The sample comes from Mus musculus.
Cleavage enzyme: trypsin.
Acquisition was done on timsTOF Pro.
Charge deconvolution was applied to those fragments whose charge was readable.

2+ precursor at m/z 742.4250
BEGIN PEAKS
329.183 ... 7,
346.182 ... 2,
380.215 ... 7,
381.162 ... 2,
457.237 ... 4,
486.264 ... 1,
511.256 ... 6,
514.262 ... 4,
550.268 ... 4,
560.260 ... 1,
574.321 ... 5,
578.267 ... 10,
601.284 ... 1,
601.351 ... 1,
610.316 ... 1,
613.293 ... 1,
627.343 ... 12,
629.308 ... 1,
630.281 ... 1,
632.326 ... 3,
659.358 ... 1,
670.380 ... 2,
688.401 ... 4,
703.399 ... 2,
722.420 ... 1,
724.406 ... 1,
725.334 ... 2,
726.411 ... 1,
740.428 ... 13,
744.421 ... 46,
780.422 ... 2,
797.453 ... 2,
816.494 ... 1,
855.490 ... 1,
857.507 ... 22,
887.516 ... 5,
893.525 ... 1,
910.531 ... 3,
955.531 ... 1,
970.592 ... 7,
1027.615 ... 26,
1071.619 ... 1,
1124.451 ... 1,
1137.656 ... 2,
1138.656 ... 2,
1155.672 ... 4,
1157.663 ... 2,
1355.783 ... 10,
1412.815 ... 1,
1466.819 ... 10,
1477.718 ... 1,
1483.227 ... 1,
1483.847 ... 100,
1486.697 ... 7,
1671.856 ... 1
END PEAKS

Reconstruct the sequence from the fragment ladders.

In neutral form, the 2+ precursor at m/z 742.4250 has a mass of 1482.835 Da.

y series, read from the C-terminus, starting from water plus a proton (19.018):
y? 574.321: +555.303 = a gap that this step does not resolve
y? 744.421: +170.100 = a mass that would fit A + V, or G + L/I
y? 857.507: +113.086 = L/I
y? 970.592: +113.085 = L/I
y? 1027.615: +57.023 = G
y? 1155.672: +128.057 = Q
y? 1355.783: +200.111 = a mass that would fit L/I + S, or T + V
y? 1412.815: +57.032 = G
Step from the final y ion to the whole peptide (MH+): 71.03 = A

b ladder, read from the N-terminal end, beginning with a proton (1.007):
b? 329.183: +328.176 = a gap that this step does not resolve
b? 457.237: +128.054 = Q
b? 514.262: +57.025 = G
b? 627.343: +113.081 = L/I
b? 740.428: +113.085 = L/I
b? 797.453: +57.025 = G
b? 910.531: +113.078 = L/I
b? 1137.656: +227.125 = a mass that would fit A + R, or L/I + N, or Q + V
From the end of the b ladder to the whole peptide (MH+, less water): 328.18 = a gap that this step does not resolve

Reading, N- to C-terminus: AG{200.111}QGLLGL{227.125}{328.18} (unresolved stretches are given as masses). Leu and Ile weigh the same, so both are written L.

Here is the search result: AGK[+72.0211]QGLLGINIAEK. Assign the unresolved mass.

200.111 Da is K[+72.0211], whose residues add up to 200.116.
227.125 Da is NI, whose residues add up to 227.127.
328.18 Da is AEK, whose residues add up to 328.175.
Calculated mass 1482.841 Da; observed 1482.835 Da.

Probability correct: 90%
Fragment ions: [(329.18, "b3+"), (457.24, "b4+"), (486.26, "a5+"), (514.26, "b5+"), (574.32, "y5+"), (610.32, "b6-NH3+"), (627.34, "b6+"), (670.38, "y6-NH3+"), (722.42, "b7-H2O+"), (726.41, "y7-H2O+"), (740.43, "b7+"), (744.42, "y7+"), (780.42, "b8-NH3+"), (797.45, "b8+"), (857.51, "y8+"), (910.53, "b9+"), (970.59, "y9+"), (1027.62, "y10+"), (1137.66, "b11+"), (1138.66, "y11-NH3+"), (1155.67, "y11+"), (1355.78, "y12+"), (1412.82, "y13+"), (1483.85, "precursor+")]